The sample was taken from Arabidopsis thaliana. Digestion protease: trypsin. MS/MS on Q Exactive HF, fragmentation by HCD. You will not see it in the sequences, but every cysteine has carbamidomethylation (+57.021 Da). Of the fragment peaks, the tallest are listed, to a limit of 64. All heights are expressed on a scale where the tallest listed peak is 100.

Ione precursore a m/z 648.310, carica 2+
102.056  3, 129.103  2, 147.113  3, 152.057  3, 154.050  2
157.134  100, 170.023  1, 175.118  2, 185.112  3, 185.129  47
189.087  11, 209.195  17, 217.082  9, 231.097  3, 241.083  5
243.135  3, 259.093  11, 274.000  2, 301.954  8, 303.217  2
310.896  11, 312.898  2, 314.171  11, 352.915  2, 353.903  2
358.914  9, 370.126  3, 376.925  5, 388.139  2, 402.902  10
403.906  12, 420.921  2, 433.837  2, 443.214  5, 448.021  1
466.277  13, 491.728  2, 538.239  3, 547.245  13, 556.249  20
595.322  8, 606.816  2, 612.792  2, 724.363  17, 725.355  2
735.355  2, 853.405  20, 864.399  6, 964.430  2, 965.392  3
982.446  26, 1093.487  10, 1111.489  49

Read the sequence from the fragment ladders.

Precursor m/z 648.310 at 2+ works out to 1294.605 Da neutral mass.

y ladder as read from the C-terminus, with water plus a proton (19.018) as the base:
y1 147.113: +128.095 = K
y2 303.217: +156.104 = R
y3 466.277: +163.060 = Y
y4 595.322: +129.045 = E
y5 724.363: +129.041 = E
y6 853.405: +129.042 = E
y7 982.446: +129.041 = E
y8 1111.489: +129.043 = E
Going from the last y ion to the whole peptide (MH+): 184.12 = possibly A + L/I (order not shown)

Series: b; read from: N-terminus; start: a proton (1.007):
b2 185.129: +184.122 = possibly A + L/I (order not shown)
b3 314.171: +129.042 = E
b4 443.214: +129.043 = E

These steps get as far as <gap 184.122>EEEEEYRK, leaving the gaps open.

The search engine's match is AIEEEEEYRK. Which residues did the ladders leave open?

184.122 Da is AI, whose residues add up to 184.121.
The peptide's calculated mass is 1294.604 Da.

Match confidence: confident
Identified fragments: 102.056 [immonium E], 129.103 [y1-18], 147.113 [y1], 157.134 [a2], 185.129 [b2], 231.097 [int. EE-28], 241.083 [int. EE-18], 243.135 [int. IE], 259.093 [int. EE], 303.217 [y2], 314.171 [b3], 443.214 [b4], 466.277 [y3], 491.728 [y7^2+], 547.245 [y8-18^2+], 556.249 [y8^2+], 595.322 [y4], 612.792 [y9^2+], 724.363 [y5], 853.405 [y6], 964.430 [y7-18], 982.446 [y7], 1093.487 [y8-18], 1111.489 [y8]